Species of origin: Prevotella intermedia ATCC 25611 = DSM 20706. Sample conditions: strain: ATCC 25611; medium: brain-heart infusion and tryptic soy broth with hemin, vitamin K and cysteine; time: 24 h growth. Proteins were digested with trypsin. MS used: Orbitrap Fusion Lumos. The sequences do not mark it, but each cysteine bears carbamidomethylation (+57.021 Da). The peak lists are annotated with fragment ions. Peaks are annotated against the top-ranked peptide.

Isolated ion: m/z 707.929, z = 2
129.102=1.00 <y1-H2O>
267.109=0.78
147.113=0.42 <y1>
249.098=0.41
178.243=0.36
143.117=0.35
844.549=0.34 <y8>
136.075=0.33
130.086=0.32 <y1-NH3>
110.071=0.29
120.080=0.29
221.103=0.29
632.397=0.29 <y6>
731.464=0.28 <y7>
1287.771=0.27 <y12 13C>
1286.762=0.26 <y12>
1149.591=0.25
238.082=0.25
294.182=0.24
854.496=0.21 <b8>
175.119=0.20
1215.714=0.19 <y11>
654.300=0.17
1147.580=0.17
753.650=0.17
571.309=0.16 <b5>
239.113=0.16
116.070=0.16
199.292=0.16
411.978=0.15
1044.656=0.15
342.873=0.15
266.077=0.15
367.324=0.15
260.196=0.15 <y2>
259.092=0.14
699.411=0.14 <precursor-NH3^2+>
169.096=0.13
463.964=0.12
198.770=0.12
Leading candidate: KAEEILVALSTLK
Match probability: 99%
Mods: none
Molecular formula: C64H115N15O20
Explained intensity: 39%
Bond coverage: 8 of 12
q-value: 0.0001
Source protein: UDP-N-acetylmuramoyl-L-alanyl-D-glutamate--2,6-diaminopimelate ligase (murE, A0A2A6EFE5)
Protein positions: 312-324
Observed mass: 1413.843 Da
Residues the ladder does not order: E3-I5, L9-T11